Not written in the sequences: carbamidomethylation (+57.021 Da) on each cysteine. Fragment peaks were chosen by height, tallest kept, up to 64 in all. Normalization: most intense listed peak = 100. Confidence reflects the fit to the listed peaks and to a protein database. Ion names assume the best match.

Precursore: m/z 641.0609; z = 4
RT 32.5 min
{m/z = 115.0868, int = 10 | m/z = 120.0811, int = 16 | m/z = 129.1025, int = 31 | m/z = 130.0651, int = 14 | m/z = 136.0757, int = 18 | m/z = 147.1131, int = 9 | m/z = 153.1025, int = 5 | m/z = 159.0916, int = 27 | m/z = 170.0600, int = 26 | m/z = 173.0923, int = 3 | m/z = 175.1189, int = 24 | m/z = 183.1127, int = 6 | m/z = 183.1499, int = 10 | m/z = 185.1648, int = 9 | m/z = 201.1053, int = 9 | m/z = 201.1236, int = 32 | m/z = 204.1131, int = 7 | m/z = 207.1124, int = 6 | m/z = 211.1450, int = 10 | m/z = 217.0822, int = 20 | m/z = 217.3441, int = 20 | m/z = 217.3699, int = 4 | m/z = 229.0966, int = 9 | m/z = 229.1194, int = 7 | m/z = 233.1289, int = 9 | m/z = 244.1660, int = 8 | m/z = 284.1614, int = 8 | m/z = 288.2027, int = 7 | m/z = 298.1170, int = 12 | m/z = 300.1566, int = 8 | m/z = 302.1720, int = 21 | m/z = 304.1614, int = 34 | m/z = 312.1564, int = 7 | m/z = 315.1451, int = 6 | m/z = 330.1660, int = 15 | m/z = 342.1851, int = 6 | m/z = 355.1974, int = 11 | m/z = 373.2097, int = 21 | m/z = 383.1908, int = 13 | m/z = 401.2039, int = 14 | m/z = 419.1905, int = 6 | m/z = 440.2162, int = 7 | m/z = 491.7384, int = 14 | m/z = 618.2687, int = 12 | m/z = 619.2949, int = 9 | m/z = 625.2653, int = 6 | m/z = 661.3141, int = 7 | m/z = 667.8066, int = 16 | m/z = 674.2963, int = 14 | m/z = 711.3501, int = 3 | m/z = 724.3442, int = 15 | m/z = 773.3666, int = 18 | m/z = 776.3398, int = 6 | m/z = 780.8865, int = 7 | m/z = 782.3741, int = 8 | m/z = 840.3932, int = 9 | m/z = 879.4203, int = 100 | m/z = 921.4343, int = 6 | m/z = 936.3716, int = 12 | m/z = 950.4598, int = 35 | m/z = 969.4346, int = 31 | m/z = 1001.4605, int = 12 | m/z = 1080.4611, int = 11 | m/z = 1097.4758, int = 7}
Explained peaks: 175.1189 -> y1 | 211.1450 -> b2-NH3 | 304.1614 -> y2 | 312.1564 -> internal DVP | 342.1851 -> internal PMI | 419.1905 -> y3 | 618.2687 -> y10²⁺ | 661.3141 -> y5 | 667.8066 -> y11²⁺ | 674.2963 -> b6 | 724.3442 -> y12²⁺ | 773.3666 -> b7 | 776.3398 -> y6 | 780.8865 -> y13²⁺ | 936.3716 -> y7 | 1001.4605 -> b9
Suggested sequence: VKDTDDVPMILVGNKCDLEDER (confidence 99%)
Precursor mass error: -0.2 ppm | Explained intensity: 23% | Backbone bonds with an ion: 12 of 21 | Observed mass: 2560.214 Da | Residues whose order the peaks leave open: V1-D6, P8-M9, G13-K15, L18-E19

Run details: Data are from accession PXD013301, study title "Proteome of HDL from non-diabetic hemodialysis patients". The sample derives from Homo sapiens. The sample: material: HDL from plasma; clinical group: healthy control (potential kidney donor). Protease for the digest: trypsin. Tandem mass spectra were obtained on Q Exactive.